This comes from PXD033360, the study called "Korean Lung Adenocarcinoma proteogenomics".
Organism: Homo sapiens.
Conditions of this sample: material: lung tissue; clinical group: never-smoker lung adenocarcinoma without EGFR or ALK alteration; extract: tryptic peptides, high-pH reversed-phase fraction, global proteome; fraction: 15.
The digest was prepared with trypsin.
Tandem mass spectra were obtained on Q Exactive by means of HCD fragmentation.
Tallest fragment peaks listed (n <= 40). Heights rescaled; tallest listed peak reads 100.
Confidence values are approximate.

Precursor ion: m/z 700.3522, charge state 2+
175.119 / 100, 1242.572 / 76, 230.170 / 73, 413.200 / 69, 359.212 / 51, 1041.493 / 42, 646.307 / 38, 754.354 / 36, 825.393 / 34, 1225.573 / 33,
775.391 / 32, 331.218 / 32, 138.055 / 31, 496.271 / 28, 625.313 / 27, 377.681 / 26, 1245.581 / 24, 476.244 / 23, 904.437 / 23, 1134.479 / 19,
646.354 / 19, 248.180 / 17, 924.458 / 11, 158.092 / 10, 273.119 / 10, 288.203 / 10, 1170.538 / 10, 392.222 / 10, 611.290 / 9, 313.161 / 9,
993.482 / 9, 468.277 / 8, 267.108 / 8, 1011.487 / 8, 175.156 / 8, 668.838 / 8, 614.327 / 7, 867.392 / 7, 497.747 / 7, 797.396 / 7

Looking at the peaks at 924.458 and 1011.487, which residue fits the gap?
The spacing of 87.029 matches serine (S), whose residue mass is 87.032.

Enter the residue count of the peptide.
The peptide is 10 residues long.

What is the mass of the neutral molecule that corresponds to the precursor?
Take the m/z, subtract 1.00728, multiply what remains by 2, and you get 1398.690 Da.

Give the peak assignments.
[(175.119, "y1+"), (230.170, "cleaved tag"), (413.200, "b5++"), (359.212, "b1+"), (1041.493, "y9+"), (754.354, "b4+"), (825.393, "b5+"), (775.391, "y7+"), (331.218, "a1+"), (496.271, "b2+"), (625.313, "b3+"), (476.244, "y4+"), (904.437, "y8+"), (646.354, "y6+"), (924.458, "b6+"), (158.092, "y1-NH3+"), (273.119, "y2-NH3+"), (993.482, "b7-H2O+"), (468.277, "a2+"), (267.108, "internal-HE"), (1011.487, "b7+"), (797.396, "a5+")]

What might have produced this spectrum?
(+229.16)-EHEEAVSVDR (confidence 99%)

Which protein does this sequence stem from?
S-methyl-5'-thioadenosine phosphorylase (MTAP, Q13126), residues 226 to 235.

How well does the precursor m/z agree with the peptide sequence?
theoretical_mz=700.3544; error=-3.1 ppm.